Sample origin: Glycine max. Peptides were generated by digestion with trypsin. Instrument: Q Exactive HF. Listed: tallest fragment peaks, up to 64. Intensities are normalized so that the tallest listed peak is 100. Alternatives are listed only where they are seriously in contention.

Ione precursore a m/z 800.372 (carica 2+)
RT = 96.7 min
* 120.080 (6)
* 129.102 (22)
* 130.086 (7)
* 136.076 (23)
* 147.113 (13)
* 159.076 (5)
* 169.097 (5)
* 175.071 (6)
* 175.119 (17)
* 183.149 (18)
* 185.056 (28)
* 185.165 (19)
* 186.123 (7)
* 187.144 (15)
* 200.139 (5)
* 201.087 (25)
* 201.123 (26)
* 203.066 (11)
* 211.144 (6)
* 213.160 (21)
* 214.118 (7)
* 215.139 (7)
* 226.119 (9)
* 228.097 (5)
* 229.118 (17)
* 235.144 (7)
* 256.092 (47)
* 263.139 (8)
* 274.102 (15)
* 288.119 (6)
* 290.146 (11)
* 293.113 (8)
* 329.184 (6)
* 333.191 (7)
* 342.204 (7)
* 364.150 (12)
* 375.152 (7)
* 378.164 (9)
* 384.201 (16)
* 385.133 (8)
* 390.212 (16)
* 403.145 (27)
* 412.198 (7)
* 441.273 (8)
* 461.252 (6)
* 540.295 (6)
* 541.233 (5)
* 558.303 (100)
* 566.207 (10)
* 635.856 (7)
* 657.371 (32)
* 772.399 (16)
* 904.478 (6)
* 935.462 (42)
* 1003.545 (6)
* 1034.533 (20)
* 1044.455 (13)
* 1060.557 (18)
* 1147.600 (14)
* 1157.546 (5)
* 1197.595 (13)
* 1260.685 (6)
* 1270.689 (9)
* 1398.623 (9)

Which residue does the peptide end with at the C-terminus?
K = lysine.

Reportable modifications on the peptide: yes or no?
None to report.

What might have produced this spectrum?
#1 DSAEYVYDVPAGWK (confidence 99%)

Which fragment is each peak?
129.102: y1-H2O, 130.086: y1-NH3, 136.076: immonium Y, 147.113: y1, 159.076: internal SA, 169.097: internal PA, 175.071: a2, 185.056: b2-H2O, 201.087: internal AE, 203.066: b2, 226.119: internal PAG, 235.144: internal YV-CO, 256.092: b3-H2O, 263.139: internal YV, 274.102: b3, 288.119: internal SAE, 293.113: internal EY, 333.191: y2, 364.150: internal AEY, 375.152: a4, 378.164: internal VYD, 385.133: b4-H2O, 390.212: y3, 403.145: b4, 412.198: internal PAGW, 461.252: y4, 541.233: internal YVYD, 558.303: y5, 566.207: b5, 657.371: y6, 772.399: y7, 935.462: y8, 1034.533: y9, 1197.595: y10

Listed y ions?
y1, y2, y3, y4, y5, y6, y7, y8, y9 and y10.

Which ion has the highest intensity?
m/z 558.303 corresponds to y5, i.e. the last 5 residues (PAGWK), charge 1+.

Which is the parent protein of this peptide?
PsbP C-terminal domain-containing protein (LOC100305670, I1KTL9), residues 99 to 112 (not unique: other genes encoding it, 2).